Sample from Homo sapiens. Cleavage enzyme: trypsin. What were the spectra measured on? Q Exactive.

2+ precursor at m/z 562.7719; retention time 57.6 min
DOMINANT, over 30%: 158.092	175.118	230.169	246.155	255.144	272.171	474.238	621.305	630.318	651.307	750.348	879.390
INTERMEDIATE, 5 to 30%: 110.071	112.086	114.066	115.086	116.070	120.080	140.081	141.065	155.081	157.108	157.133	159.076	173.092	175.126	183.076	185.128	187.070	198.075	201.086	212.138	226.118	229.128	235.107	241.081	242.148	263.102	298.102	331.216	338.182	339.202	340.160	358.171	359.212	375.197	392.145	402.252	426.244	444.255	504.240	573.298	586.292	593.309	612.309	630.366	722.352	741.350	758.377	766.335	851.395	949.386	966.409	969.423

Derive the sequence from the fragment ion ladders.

Precursor neutral mass is 1123.529 Da (m/z 562.7719, charge state 2+).

Beginning at water plus a proton (19.018), read the y ions from the C-terminus:
y1 175.118: +156.100 = R
y2 246.155: +71.037 = A
y3 375.197: +129.042 = E
y4 504.240: +129.043 = E
y5 651.307: +147.067 = F
y6 766.335: +115.028 = D
Subtract the last y ion from the whole peptide (MH+): 358.20 = E with the terminal +229.16

The b-ion series, read from the N-terminus, with a start of 1.007 (one proton):
b1 359.212: +358.205 = E with the terminal +229.16
b2 474.238: +115.026 = D
b3 621.305: +147.067 = F
b4 750.348: +129.043 = E
b5 879.390: +129.042 = E
The last b ion falls 227.14 short of MH+ minus water, which corresponds to tentatively A + R, or L/I + N, or Q + V, order unknown

So the match is [+229.1629]-EDFEEAR, and its mass works out to 1123.535 Da.

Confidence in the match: 0.90
Interpreted peaks: 112.09 -> imm R-NH3 | 120.08 -> imm F | 157.11 -> y1-H2O | 158.09 -> y1-NH3 | 173.09 -> int EA-CO | 175.12 -> y1 | 183.08 -> int EA-H2O | 201.09 -> int EA | 229.13 -> y2-NH3 | 230.17 -> cleaved tag | 235.11 -> int DF-CO | 246.16 -> y2 | 263.10 -> int DF | 331.22 -> a1 | 358.17 -> y3-NH3 | 359.21 -> b1 | 375.20 -> y3 | 392.15 -> int DFE | 474.24 -> b2 | 504.24 -> y4 | 593.31 -> a3 | 621.31 -> b3 | 651.31 -> y5 | 722.35 -> a4 | 750.35 -> b4 | 766.34 -> y6 | 851.40 -> a5 | 879.39 -> b5